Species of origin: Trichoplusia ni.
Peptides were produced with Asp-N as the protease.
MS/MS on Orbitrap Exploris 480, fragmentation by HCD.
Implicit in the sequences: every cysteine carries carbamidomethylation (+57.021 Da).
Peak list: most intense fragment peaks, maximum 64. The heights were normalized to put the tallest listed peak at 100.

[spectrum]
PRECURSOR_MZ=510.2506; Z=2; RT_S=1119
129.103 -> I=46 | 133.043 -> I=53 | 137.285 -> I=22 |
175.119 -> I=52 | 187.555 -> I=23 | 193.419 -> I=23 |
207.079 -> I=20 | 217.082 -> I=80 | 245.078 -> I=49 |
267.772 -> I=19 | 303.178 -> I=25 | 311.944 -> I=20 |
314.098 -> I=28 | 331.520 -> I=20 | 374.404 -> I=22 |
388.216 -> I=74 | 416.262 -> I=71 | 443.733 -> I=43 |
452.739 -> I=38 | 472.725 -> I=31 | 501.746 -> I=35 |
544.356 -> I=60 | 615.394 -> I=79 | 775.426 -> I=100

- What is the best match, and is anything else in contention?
  DECAKLQR
Confidence: high, 99%
Other candidates: -

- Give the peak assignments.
  133.04: imm. C(cam); 175.12: y1; 217.08: a2; 245.08: b2; 303.18: y2; 388.22: y6++; 416.26: y3; 443.73: y7-H2O++; 452.74: y7++; 544.36: y4; 615.39: y5; 775.43: y6

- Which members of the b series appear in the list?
  b2.

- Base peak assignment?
  m/z 775.426 represents y6, namely the last 6 residues (CAKLQR), charge 1+.

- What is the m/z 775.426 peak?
  The ion observed at m/z 775.426 is y6. It represents the last 6 residues (CAKLQR), charge 1+.